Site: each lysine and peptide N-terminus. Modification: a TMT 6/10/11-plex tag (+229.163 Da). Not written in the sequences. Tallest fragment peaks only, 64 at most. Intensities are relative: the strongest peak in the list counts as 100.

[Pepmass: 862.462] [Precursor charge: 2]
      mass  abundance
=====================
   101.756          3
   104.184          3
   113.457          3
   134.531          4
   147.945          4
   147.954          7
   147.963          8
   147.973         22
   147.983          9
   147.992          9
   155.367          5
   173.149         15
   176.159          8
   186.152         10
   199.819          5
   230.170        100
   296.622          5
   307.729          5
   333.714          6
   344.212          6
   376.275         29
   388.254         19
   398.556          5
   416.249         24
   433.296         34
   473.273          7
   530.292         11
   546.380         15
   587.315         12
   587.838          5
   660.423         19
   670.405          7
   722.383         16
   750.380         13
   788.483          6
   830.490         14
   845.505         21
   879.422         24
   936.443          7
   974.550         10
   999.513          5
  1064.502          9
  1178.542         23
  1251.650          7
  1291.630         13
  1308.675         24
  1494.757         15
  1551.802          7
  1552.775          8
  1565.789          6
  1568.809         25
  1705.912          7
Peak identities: y(1) 376.275; y(2) 433.296; y(3) 546.380; y(4) 660.423; y(5) 788.483; y(6) 845.505; y(7) 974.550; y(10) 1251.650; y(11) 1308.675; b(1) 416.249; b(2) 473.273; b(3) 530.292; b(4) 587.315; b(5) 750.380; b(6) 879.422; b(7) 936.443; b(8) 1064.502; b(9) 1178.542; b(10) 1291.630; a(1) 388.254; a(5) 722.383; tag ion 230.170
Best candidate: WGGGYEGQNLGK
Est. probability: 99%
Mods: only the fixed ones
Elemental formula: C72[13C]8H120N18[15N]2O22
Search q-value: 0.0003
Organism: Canis lupus
Order taken from the database: none

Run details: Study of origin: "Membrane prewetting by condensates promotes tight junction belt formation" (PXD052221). The sample originates from Canis lupus familiaris. Experimental condition: strain: MDCK-II. The protease here was trypsin. Spectra from Orbitrap Fusion Lumos.